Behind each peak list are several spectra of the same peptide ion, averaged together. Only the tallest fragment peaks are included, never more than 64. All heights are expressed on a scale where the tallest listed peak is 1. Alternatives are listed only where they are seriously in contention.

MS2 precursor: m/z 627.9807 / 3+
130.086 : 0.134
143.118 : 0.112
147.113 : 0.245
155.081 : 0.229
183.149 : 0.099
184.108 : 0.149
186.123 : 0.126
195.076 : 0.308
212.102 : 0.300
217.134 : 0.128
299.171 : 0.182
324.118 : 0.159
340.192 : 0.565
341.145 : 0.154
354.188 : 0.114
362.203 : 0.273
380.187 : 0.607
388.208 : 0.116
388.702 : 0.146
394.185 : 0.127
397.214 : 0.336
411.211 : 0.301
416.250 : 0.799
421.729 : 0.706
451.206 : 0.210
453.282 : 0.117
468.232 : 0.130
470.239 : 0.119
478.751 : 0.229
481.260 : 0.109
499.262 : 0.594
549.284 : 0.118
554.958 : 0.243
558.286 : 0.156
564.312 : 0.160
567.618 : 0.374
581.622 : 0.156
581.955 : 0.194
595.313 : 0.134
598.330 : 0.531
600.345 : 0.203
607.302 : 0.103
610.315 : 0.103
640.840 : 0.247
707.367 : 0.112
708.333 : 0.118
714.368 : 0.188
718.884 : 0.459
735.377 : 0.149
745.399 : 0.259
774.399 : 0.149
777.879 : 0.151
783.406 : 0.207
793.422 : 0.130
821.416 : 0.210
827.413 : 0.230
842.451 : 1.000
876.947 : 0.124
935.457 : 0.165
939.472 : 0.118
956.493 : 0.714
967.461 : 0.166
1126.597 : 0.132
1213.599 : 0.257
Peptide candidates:
1. NPEGVAM[Carbamidomethyl]GINPFVHGSAK 0.90
2. NPE[Carbamidomethyl]GVAMGINPFVHGSAK 0.05
The doubt is over which residue is modified.
PTMs: carbamidomethylation on M7; Molecular formula: C82H128N24O25S; Monoisotopic mass: 1880.9203 Da; Species: Escherichia coli; Order not fixed by the main ion series: N1-P2, G4-M7, G8-I9, G15-A17
Fragment annotation, taking the likeliest candidate: 130.086 -> y1-17, 147.113 -> y1, 184.108 -> a2, 195.076 -> b2-17, 212.102 -> b2, 324.118 -> b3-17, 341.145 -> b3, 362.203 -> y4, 421.729 -> y8^2, 470.239 -> y9-17^2, 478.751 -> y9^2, 481.260 -> PFVH internal, 499.262 -> y5, 598.330 -> y6, 745.399 -> y7, 827.413 -> y16-17^2, 842.451 -> y8, 939.472 -> y9-17, 956.493 -> y9, 1126.597 -> y11

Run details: The sample under study is from Escherichia coli. Fragment ions were generated by HCD.